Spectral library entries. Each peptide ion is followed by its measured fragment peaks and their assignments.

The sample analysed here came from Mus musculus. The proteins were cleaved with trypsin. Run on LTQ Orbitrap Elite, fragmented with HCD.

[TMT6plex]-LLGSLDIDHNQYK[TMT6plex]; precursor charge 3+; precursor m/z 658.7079
110.063 2
110.072 58 imm H
120.081 6
136.076 3 imm Y
158.130 2
163.054 3
171.113 3
173.150 4
175.119 2
175.156 4
178.216 15
186.153 3
188.160 5
191.049 38
201.124 3
207.088 3
219.112 2
225.099 4
229.119 3
229.168 3
230.171 100 cleaved tag
235.083 3
243.109 2
248.181 8
252.110 6
253.092 6
288.134 2
293.096 17
301.244 2
306.145 2
310.122 2
313.244 2
315.260 12 a1
321.090 4
329.241 2
330.272 2
331.253 2
338.117 22
343.255 21 b1
349.245 13
373.173 2 int. GSLD
376.221 2
376.276 50 y1
377.236 20
409.153 4
420.281 29
428.344 2 a2
435.293 4
436.276 11
446.260 30
451.240 2 y5-NH3 2+
456.339 11 b2
459.757 2 y5 2+
461.149 3
477.324 9
478.177 2
487.312 3
504.335 10
513.360 10 b3
517.333 8
539.340 21 y2
545.330 14
561.342 2
572.394 4 a4
578.374 6
582.380 4 b4-H2O
583.846 2
588.355 2
597.342 3 b9 2+
600.393 17 b4
602.351 4
609.885 18
617.419 5
649.386 2 y3-H2O
650.372 10 y3-NH3
654.365 2 b10 2+
667.397 12 y3
674.439 22
675.426 46
685.474 3
713.479 6 b5
764.414 5 y4-NH3
773.511 17
781.442 16 y4
792.410 4
793.424 2
822.490 6
825.508 2
828.504 38 b6
842.531 15
901.484 2
909.522 5
918.494 3 y5
919.514 2
941.590 3 b7
942.573 2
1056.613 20 b8
1061.626 5
1063.646 2
1064.645 3
Assignment confidence: 0.99

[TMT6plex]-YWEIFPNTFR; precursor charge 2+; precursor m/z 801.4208
110.071 10
115.087 3
120.081 29 imm F
136.076 17 imm Y
158.092 7 y1-NH3
159.092 8 imm W
169.134 3
173.150 3
175.119 22 y1
175.157 4
178.207 21
178.226 6
183.149 4
185.432 3
186.153 5
188.159 9
211.145 3
212.104 10
213.160 3
221.128 3
230.082 3
230.170 100 cleaved tag
248.181 9
295.140 4 int. PNT-H2O
301.243 15
305.161 5 y2-NH3
313.150 10 int. PNT
316.129 12
329.239 25
331.217 7
343.261 3
365.238 10 a1
366.828 3
373.287 4
376.274 17
393.235 18 b1
400.275 13
406.214 3 y3-NH3
450.296 3
459.312 5
460.221 4 int. FPNT
470.304 6
478.289 7
487.309 28
488.310 33
540.656 3
551.239 3
551.325 4 a2
563.377 5
572.399 4
573.398 13
579.313 8 b2
582.381 5
583.387 10
591.370 12
600.395 11
601.394 26
617.309 8 y5-NH3
617.535 3
622.312 3
634.335 9 y5
639.331 5
644.440 4
657.403 3
658.421 3
660.434 10
669.411 6
670.414 26
680.359 5 a3
687.428 7
688.424 34
708.356 39 b3
726.360 3
732.964 3
738.438 5
773.513 5
781.400 5 y6
783.505 3
793.442 3 a4
821.438 20 b4
837.014 3
894.478 3 y7
911.423 4
940.499 17
968.508 9 b5
1023.542 5
1064.026 3
1082.570 4
1207.126 3
1209.610 7 y9
1372.652 4
1428.729 3
1444.717 10
1445.701 6
1446.274 3
1446.730 6
1447.705 4
1543.010 3
1574.421 3
1589.332 3
Assignment confidence: 0.99

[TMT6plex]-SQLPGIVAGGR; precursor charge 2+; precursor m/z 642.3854
105.300 6
109.683 7
110.071 27
110.666 6
116.016 16
121.947 7
136.076 15
175.119 27 y1
178.203 100
178.223 100
179.786 9
197.921 16
230.170 79 cleaved tag
254.655 13
258.054 52
299.083 13
317.201 14 b1
356.055 22
365.573 14
367.230 16
373.085 20
376.276 42
391.714 17
397.314 14
417.266 17 a2
445.262 51 b2
454.641 15
515.217 14
530.351 22 a3
558.349 29 b3
660.202 18
679.794 17
712.423 38 b5
726.428 57 y8
825.500 32 b6
977.440 16
1015.288 16
1044.563 15
1126.634 33
1127.630 41
1129.659 17
1132.465 14
1192.718 15
Assignment confidence: 0.99